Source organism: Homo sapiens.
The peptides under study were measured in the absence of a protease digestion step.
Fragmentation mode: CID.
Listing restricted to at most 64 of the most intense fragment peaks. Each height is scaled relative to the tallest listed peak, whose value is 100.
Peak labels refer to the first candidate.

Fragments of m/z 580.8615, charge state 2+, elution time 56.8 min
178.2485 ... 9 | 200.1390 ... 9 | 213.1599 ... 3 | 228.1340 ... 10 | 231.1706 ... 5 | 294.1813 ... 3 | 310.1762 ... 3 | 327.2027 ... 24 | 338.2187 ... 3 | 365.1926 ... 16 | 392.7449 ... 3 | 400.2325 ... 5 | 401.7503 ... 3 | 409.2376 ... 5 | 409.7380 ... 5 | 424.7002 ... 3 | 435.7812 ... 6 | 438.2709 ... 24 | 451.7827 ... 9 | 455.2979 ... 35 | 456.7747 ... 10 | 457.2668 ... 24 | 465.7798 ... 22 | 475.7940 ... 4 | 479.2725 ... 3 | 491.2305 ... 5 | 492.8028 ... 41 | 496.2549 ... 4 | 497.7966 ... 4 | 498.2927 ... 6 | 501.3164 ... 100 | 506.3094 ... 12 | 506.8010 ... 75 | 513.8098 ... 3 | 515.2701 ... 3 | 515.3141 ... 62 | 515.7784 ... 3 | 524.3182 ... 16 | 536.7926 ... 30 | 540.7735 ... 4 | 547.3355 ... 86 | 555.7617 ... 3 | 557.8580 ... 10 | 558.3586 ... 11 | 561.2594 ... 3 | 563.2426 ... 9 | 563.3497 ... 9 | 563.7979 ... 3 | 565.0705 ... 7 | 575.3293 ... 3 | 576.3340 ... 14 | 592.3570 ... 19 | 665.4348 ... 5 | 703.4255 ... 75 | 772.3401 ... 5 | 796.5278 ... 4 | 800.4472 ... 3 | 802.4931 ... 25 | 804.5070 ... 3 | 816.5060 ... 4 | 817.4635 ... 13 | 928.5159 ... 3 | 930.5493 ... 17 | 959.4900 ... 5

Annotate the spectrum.
mz,ion
231.1706,y2
796.5278,y7
365.1926,b3
575.3293,b5
703.4255,b6
817.4635,b7
409.2376,b7++
930.5493,b8
465.7798,b8++
515.3141,b9++
213.1599,y2-H2O
800.4472,b7-NH3
400.2325,b7-H2O++
456.7747,b8-H2O++
457.2668,b8-NH3++
506.3094,b9-H2O++
506.8010,b9-NH3++
547.3355,a5
327.2027,NLV internal
455.2979,KNLV internal
665.4348,PLKNLV internal
409.7380,b7++ iso1

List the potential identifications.
(pyro)-QPRPLKNLVL - 99%

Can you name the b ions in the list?
b3, b5, b6, b7, b8 and b9.

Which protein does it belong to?
Splicing factor 3B subunit 3 (SF3B3, Q15393), residues 388 to 397.

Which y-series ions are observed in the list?
y2 and y7.